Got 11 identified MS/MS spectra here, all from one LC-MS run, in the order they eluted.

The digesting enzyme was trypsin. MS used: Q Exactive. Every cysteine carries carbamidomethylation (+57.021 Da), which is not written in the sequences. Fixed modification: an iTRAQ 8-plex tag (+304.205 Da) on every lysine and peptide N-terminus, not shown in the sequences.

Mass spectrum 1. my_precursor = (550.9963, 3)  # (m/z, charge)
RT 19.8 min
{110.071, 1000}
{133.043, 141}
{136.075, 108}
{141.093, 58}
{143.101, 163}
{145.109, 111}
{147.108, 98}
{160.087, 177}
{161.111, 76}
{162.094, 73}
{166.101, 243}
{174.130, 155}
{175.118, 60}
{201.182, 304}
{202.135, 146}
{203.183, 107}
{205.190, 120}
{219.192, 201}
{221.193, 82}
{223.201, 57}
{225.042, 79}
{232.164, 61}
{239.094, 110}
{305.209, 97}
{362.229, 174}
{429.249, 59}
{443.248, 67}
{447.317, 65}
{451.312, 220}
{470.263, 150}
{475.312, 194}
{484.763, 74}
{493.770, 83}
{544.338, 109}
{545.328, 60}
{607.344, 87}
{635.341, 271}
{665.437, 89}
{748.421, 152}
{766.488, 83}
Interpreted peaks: imm(H) 110.071 | imm(C(cam)) 133.043 | tag ion 305.209 | b1 362.229 | b5^2+ 443.248 | a2 447.317 | y1 451.312 | b2 475.312 | b6-H2O^2+ 484.763 | b6^2+ 493.770 | a3 607.344 | b3 635.341 | y3 665.437 | b4 748.421 | y4 766.488
Best candidate: GICIHTLTK
Match confidence: confident, 99%
Mods: only the fixed ones
Elemental formula: C59[13C]14H127N19[15N]2O19S
Observed mass: 1649.967 Da

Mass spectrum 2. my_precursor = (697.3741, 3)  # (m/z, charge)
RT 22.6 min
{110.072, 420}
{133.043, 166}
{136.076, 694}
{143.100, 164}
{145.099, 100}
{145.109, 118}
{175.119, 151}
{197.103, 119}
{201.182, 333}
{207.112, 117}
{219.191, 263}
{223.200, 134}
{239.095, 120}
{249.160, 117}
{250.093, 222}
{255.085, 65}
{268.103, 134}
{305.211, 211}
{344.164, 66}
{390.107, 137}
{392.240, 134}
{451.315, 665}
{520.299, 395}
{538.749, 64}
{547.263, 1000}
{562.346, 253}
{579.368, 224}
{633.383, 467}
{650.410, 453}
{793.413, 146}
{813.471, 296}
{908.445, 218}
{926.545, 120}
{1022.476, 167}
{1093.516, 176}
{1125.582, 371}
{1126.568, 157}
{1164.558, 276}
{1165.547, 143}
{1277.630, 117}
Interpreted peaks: imm(C(cam)) 133.043 | imm(Y) 136.076 | tag ion 305.211 | int(CDN) 390.107 | b1 392.240 | y1 451.315 | b2 520.299 | y2-NH3 562.346 | y2 579.368 | b3 633.383 | y3 650.410 | b4 793.413 | y4 813.471 | b5 908.445 | y5 926.545 | b6 1022.476 | b7 1093.516 | b8 1164.558 | b9 1277.630
Best candidate: SQICDNAALYAQK
Match confidence: confident, 99%
Mods: only the fixed ones
Elemental formula: C76[13C]14H148N24[15N]2O28S
Observed mass: 2089.100 Da

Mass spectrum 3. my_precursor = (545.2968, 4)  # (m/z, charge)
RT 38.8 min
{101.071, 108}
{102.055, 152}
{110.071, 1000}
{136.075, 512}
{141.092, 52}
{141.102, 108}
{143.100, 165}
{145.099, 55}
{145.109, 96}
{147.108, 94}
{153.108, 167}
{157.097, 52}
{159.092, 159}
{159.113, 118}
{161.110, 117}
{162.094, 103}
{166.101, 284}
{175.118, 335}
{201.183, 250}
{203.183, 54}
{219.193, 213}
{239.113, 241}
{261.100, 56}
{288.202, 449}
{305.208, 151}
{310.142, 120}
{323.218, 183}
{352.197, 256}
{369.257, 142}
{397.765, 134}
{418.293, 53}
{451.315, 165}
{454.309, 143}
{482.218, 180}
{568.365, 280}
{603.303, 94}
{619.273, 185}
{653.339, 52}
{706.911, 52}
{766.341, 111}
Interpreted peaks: imm(H) 110.071 | imm(Y) 136.075 | y1 175.118 | y4^2+ 310.142 | b1^2+ 369.257 | b2^2+ 397.765 | b3^2+ 454.309 | y3 482.218 | b5^2+ 568.365 | y4 619.273 | b7^2+ 706.911 | y5 766.341
Best candidate: KGLIDYNFHCFR
Match confidence: confident, 99%
Mods: only the fixed ones
Elemental formula: C86[13C]14H152N26[15N]2O24S
Observed mass: 2177.158 Da

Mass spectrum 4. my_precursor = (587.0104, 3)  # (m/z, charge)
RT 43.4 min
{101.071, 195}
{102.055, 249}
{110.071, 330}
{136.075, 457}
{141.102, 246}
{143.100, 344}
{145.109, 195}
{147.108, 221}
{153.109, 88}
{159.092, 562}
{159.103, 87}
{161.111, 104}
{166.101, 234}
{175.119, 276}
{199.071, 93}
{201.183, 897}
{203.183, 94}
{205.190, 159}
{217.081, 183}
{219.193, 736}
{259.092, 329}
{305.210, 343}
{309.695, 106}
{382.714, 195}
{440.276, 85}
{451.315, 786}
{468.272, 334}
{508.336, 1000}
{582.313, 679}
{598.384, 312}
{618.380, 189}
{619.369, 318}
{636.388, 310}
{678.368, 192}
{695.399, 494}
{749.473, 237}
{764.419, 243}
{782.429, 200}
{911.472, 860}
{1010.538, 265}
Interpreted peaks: imm(Q) 101.071 | imm(E) 102.055 | imm(Y) 136.075 | int(SE-H2O) 199.071 | int(SE) 217.081 | tag ion 305.210 | a1 440.276 | y1 451.315 | b1 468.272 | y2 508.336 | b2 582.313 | y3-H2O 618.380 | y3-NH3 619.369 | y3 636.388 | b3-NH3 678.368 | b3 695.399 | y4 749.473 | b4-H2O 764.419 | b4 782.429 | b5 911.472 | b6 1010.538
Best candidate: YNLSEVLQGK
Match confidence: confident, 99%
Mods: only the fixed ones
Elemental formula: C65[13C]14H131N19[15N]2O23
Observed mass: 1758.009 Da

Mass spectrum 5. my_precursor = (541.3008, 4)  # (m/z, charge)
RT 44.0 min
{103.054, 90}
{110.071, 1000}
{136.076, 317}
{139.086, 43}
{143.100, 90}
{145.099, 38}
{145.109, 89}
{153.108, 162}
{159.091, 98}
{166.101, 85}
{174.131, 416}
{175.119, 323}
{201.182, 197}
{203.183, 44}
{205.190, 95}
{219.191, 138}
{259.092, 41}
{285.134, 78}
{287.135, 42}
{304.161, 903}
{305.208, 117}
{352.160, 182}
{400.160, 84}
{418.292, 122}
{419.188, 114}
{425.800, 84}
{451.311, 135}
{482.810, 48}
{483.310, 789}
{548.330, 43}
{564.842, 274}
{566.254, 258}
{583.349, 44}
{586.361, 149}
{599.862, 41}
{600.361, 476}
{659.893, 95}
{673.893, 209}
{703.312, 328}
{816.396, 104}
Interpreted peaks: imm(H) 110.071 | imm(Y) 136.076 | y1 175.119 | int(HF) 285.134 | y2-NH3 287.135 | y2 304.161 | tag ion 305.208 | y5^2+ 352.160 | int(HFD) 400.160 | b1 418.292 | y3 419.188 | b2^2+ 425.800 | b3^2+ 483.310 | int(KD) 548.330 | b4^2+ 564.842 | y4 566.254 | b5^2+ 600.361 | b6^2+ 673.893 | y5 703.312 | y6 816.396
Best candidate: LKDYAFIHFDER
Match confidence: confident, 99%
Mods: only the fixed ones
Elemental formula: C87[13C]14H152N24[15N]2O26
Observed mass: 2161.174 Da

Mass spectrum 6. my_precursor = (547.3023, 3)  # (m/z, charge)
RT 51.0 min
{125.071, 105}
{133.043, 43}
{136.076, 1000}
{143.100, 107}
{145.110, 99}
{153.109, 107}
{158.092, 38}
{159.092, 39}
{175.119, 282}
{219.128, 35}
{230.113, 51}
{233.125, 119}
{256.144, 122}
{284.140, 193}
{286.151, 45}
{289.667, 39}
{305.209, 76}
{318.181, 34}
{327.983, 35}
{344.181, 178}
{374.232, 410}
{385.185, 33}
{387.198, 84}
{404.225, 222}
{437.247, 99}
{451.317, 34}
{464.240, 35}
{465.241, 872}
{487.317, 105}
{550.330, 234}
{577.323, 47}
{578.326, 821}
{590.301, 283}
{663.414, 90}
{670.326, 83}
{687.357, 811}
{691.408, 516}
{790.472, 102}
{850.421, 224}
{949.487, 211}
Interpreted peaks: imm(C(cam)) 133.043 | imm(Y) 136.076 | y1-NH3 158.092 | imm(W) 159.092 | y1 175.119 | int(TQ) 230.113 | int(PW-CO) 256.144 | int(PW) 284.140 | y2-NH3 286.151 | y5^2+ 344.181 | int(PWT) 385.185 | y3-NH3 387.198 | y3 404.225 | a1 437.247 | b1 465.241 | a2 550.330 | b2 578.326 | y4 590.301 | a3 663.414 | y5-NH3 670.326 | y5 687.357 | b3 691.408 | b4 790.472 | y6 850.421 | y7 949.487
Best candidate: CLIVYPWTQR
Match confidence: confident, 99%
Mods: only the fixed ones
Elemental formula: C69[13C]7H118N19[15N]O18S
Observed mass: 1638.885 Da

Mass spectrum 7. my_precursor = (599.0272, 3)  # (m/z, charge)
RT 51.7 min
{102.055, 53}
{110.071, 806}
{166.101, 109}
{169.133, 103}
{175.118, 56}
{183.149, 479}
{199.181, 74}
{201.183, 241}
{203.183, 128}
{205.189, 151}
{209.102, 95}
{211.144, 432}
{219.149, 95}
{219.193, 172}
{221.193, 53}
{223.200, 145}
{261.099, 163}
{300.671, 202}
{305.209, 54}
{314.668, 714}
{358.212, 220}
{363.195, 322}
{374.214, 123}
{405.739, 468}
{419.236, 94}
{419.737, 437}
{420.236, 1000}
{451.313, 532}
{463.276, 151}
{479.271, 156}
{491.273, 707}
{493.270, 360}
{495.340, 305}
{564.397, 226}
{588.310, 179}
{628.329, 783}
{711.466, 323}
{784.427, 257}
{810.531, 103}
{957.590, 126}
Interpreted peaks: imm(H) 110.071 | int(PL-CO) 183.149 | int(AH) 209.102 | int(PL) 211.144 | tag ion 305.209 | b3^2+ 314.668 | int(PLF) 358.212 | b4^2+ 363.195 | int(AHPL) 419.236 | b5^2+ 419.737 | b1 420.236 | y1 451.313 | a2 463.276 | b2 491.273 | b6^2+ 493.270 | y2 564.397 | b3 628.329 | y3 711.466 | y4 810.531 | y5 957.590
Best candidate: DAHPLFVFLK
Match confidence: confident, 99%
Mods: only the fixed ones
Elemental formula: C73[13C]14H135N19[15N]2O19
Observed mass: 1794.060 Da

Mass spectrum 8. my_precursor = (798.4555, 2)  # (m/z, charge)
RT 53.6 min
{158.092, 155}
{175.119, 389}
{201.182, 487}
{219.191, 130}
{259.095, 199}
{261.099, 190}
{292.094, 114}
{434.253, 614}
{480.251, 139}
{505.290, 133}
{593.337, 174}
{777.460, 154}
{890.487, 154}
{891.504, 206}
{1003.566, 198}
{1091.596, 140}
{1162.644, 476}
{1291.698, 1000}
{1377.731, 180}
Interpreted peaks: y1-NH3 158.092 | y1 175.119 | b1 434.253 | y4 480.251 | b2 505.290 | y5 593.337 | y7 777.460 | b6 890.487 | y8 891.504 | b7 1003.566 | y10 1091.596 | y11 1162.644
Best candidate: EASINALIFTGR
Match confidence: confident, 99%
Mods: only the fixed ones
Elemental formula: C64[13C]7H118N19[15N]O21
Observed mass: 1594.896 Da

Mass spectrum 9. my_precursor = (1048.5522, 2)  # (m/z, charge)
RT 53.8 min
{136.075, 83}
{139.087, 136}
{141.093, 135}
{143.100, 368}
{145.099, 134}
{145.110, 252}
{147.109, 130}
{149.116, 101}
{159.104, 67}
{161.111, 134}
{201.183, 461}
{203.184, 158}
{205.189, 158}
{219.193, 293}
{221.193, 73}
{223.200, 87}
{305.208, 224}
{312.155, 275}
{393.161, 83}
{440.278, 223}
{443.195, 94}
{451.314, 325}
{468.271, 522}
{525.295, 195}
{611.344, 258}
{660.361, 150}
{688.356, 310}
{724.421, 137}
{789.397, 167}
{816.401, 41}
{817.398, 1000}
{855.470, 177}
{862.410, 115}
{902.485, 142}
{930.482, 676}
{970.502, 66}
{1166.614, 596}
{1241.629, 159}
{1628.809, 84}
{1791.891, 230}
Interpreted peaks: imm(Y) 136.075 | int(PVD) 312.155 | a1 440.278 | int(PVDM) 443.195 | y1 451.314 | b1 468.271 | b2 525.295 | y2 611.344 | a3 660.361 | b3 688.356 | y3 724.421 | b4 817.398 | y4 855.470 | a5 902.485 | b5 930.482 | y5 970.502 | y7 1166.614 | b8 1241.629 | y11 1628.809
Best candidate: YGYEIPVDMLCK
Match confidence: confident, 99%
Mods: only the fixed ones
Elemental formula: C81[13C]14H150N20[15N]2O26S2
Observed mass: 2095.090 Da

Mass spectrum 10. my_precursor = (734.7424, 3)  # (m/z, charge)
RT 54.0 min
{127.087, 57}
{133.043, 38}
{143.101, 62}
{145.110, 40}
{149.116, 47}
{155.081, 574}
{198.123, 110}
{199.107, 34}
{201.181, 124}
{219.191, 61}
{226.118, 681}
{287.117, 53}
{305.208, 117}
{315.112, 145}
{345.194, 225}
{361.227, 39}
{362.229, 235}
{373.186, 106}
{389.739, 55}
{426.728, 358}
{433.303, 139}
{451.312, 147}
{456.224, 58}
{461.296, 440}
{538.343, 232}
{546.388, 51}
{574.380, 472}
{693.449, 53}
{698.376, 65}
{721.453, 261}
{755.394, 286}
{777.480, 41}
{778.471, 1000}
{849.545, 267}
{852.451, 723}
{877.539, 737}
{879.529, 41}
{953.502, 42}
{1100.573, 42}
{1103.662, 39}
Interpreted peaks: int(PG-CO) 127.087 | imm(C(cam)) 133.043 | int(PG) 155.081 | int(TP) 199.107 | int(PGA) 226.118 | tag ion 305.208 | int(PGC) 315.112 | b1 362.229 | int(PGAF) 373.186 | y5^2+ 426.728 | a2 433.303 | y1 451.312 | b2 461.296 | y2 538.343 | a3 546.388 | b3 574.380 | y3 698.376 | b4 721.453 | y4 755.394 | b5 778.471 | a6 849.545 | y5 852.451 | b6 877.539 | y6 953.502 | y7 1100.573
Best candidate: GVLFGVPGAFTPGCSK
Match confidence: confident, 99%
Mods: only the fixed ones
Elemental formula: C87[13C]14H160N24[15N]2O26S
Observed mass: 2201.205 Da

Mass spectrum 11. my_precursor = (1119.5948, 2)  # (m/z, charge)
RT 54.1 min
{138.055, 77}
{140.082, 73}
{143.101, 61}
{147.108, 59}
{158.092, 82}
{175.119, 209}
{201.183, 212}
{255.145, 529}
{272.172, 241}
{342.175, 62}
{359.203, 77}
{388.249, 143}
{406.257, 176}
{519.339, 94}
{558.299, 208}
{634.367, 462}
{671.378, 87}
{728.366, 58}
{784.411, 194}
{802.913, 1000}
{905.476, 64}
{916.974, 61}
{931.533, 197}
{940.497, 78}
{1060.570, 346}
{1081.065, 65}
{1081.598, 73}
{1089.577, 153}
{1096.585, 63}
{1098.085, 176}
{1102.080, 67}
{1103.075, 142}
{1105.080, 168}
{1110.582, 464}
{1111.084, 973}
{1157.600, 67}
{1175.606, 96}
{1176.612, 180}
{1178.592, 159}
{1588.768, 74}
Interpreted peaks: y1-NH3 158.092 | y1 175.119 | y2-NH3 255.145 | y2 272.172 | y3-NH3 342.175 | y3 359.203 | b1 406.257 | b2 519.339 | y5 558.299 | b3 634.367 | y6 671.378 | b10^2+ 784.411 | y13^2+ 802.913 | y15^2+ 916.974 | y8 931.533 | b13^2+ 940.497 | y9 1060.570 | p-H2O^2+ 1110.582 | p-NH3^2+ 1111.084 | y10-H2O 1157.600 | y10 1175.606 | b7 1178.592
Best candidate: TLDSWRDEFLIQASPR
Match confidence: confident, 99%
Mods: only the fixed ones
Elemental formula: C93[13C]7H156N27[15N]O30
Observed mass: 2237.175 Da